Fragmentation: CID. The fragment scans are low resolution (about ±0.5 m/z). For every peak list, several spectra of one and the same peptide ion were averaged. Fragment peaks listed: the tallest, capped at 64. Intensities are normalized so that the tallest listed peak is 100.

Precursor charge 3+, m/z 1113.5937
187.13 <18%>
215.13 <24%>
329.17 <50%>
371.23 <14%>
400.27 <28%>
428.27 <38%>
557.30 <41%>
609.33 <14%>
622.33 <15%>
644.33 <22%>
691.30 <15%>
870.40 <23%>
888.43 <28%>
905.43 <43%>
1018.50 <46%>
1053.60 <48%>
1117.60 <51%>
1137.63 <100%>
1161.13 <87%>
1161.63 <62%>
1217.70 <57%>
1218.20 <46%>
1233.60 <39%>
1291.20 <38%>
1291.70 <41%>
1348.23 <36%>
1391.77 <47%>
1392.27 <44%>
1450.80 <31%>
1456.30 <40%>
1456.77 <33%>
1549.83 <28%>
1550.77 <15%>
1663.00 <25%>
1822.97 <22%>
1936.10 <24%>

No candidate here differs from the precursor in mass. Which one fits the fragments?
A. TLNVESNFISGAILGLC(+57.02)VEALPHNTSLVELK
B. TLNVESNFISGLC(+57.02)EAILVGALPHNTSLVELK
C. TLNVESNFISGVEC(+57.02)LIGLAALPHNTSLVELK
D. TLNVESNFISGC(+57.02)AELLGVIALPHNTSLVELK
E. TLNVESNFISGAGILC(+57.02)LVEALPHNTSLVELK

E

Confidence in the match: 99%
Fragment matches: 187.13 = a2, 215.13 = b2, 329.17 = b3, 371.23 = y3-H2O, 400.27 = a4, 428.27 = b4, 557.30 = b5, 644.33 = b6, 888.43 = b8-NH3, 905.43 = b8, 1018.50 = b9, 1053.60 = y19^2+, 1117.60 = y21^2+, 1137.63 = y10, 1161.13 = y22^2+, 1217.70 = y23^2+, 1233.60 = b12, 1291.70 = y24^2+, 1348.23 = y25^2+, 1391.77 = y26^2+, 1450.80 = y13, 1456.30 = y27^2+, 1549.83 = y14, 1550.77 = y14 isotope, 1663.00 = y15, 1822.97 = y16, 1936.10 = y17